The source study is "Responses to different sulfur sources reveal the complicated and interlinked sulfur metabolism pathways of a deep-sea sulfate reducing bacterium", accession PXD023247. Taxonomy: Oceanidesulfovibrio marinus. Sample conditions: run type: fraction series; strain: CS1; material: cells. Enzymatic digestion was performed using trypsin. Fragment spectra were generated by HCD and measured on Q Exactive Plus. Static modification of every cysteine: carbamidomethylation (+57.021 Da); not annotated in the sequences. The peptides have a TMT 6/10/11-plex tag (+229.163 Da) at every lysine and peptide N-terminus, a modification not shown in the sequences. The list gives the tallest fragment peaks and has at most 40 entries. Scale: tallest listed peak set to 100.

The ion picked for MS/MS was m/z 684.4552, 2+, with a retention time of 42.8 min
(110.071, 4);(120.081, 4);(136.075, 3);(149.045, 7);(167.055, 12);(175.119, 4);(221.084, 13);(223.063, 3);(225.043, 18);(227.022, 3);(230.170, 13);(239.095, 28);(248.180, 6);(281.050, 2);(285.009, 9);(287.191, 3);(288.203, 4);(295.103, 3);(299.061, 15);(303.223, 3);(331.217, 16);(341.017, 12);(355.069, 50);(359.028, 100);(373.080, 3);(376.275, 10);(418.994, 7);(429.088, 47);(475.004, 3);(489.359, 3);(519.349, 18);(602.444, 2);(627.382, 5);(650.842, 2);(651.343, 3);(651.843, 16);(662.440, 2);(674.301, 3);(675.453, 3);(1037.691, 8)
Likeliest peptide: TPPAAVLLK
Posterior probability: 0.90
Chemical formula: C59[13C]8H116N12[15N]2O15
Calculated monoisotopic mass: 1366.8954 Da
Error: +0.4 ppm
Intensity explained: 16%
Bonds covered: 4 of 8
Protein's organism: Oceanidesulfovibrio marinus
Residues whose order the peaks leave open: P2-V6
Ions assigned: y8(2+) 519.349 | b1 331.217 | tag ion 230.170 | y1 376.275 | y8 1037.691 | a1 303.223 | p-H2O(2+) 675.453 | y2 489.359 | y3 602.444